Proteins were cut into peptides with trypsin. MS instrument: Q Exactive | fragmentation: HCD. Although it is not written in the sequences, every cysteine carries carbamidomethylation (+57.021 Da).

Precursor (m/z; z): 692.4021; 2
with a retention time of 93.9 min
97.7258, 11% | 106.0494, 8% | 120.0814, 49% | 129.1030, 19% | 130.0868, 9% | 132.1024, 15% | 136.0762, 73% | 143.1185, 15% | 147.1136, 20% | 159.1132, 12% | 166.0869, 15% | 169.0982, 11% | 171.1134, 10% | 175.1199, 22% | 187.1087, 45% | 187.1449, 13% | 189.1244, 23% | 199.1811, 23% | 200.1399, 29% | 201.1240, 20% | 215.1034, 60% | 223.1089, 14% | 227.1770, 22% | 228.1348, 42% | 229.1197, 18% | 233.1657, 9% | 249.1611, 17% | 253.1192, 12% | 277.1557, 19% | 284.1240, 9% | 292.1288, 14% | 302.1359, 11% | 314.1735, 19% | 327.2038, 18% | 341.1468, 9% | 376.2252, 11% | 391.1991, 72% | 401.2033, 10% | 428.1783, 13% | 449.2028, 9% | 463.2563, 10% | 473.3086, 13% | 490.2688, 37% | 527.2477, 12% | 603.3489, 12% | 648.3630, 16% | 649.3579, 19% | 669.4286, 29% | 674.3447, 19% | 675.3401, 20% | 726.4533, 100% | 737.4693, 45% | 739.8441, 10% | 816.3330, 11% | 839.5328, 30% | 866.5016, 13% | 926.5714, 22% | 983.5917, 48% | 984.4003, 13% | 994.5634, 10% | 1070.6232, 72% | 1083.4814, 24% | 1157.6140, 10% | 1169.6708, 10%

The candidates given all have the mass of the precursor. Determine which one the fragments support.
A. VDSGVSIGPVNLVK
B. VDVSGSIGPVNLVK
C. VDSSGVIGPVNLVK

VDVSGSIGPVNLVK, listed as B. Totals of matched b and y ions: 9 for A, 11 for B and 8 for C.

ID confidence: 99%
Peak assignments: 147.1136 is y1 +K, 473.3086 is y4 +NLV, 669.4286 is y6 +PV, 726.4533 is y7 +G, 839.5328 is y8 +I, 926.5714 is y9 +S, 983.5917 is y10 +G, 1070.6232 is y11 +S, 215.1034 is b2 +VD, 314.1735 is b3 +V, 401.2033 is b4 +S, 129.1030 is y1-H2O, 130.0868 is y1-NH3, 527.2477 is b6-H2O, 187.1087 is a2, 284.1240 is int DVS-H2O, 302.1359 is int DVS, 327.2038 is int VNL